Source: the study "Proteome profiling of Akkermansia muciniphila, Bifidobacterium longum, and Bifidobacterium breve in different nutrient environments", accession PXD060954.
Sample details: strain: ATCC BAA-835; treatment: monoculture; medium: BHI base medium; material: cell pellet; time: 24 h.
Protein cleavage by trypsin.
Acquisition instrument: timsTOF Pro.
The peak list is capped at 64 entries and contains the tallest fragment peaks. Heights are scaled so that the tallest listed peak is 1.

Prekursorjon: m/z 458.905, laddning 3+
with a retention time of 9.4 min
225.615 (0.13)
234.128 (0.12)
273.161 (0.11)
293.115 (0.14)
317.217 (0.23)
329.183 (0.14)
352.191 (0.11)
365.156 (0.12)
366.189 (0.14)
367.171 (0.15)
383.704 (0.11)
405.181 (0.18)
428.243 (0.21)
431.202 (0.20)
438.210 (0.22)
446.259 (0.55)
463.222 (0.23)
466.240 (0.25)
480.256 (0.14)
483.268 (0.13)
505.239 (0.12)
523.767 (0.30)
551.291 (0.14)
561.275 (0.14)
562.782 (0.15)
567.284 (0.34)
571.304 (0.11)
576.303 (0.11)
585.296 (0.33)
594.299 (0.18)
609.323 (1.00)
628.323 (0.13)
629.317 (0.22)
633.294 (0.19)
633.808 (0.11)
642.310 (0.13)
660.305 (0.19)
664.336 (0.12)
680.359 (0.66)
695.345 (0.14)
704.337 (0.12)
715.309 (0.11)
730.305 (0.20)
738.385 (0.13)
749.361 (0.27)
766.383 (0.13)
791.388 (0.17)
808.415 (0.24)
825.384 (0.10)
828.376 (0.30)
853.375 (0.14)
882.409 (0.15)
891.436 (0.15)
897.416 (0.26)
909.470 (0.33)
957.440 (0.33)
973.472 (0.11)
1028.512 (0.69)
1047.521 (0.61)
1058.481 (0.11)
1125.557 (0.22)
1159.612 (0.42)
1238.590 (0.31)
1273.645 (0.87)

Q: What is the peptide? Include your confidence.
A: TNIHTQAYEVAK
Assignment confidence: confident

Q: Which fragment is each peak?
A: y5 609.323, y11 1273.645, y9-H2O 1028.512, y6 680.359, y4 446.259, y10 1159.612, b5 567.284, y8 909.470, y9++ 523.767, b7-NH3 749.361, b4 466.240, y7 808.415, y3 317.217, int. HTQA 438.210, y4-H2O 428.243, y7-NH3 791.388, int. HTQ 367.171, b3 329.183, b6 695.345, int. YE 293.115, int. IHTQ 480.256, y11-H2O++ 628.323, b7 766.383, a7 738.385, y10-H2O++ 571.304, b9 1058.481

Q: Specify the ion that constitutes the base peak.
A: The signal at m/z 609.323 corresponds to y5, namely the last 5 residues (YEVAK), charge 1+.

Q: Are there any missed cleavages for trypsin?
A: No missed cleavages.

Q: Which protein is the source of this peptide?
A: Glutamate decarboxylase (Amuc_0372, B2UN99), residues 338 to 349.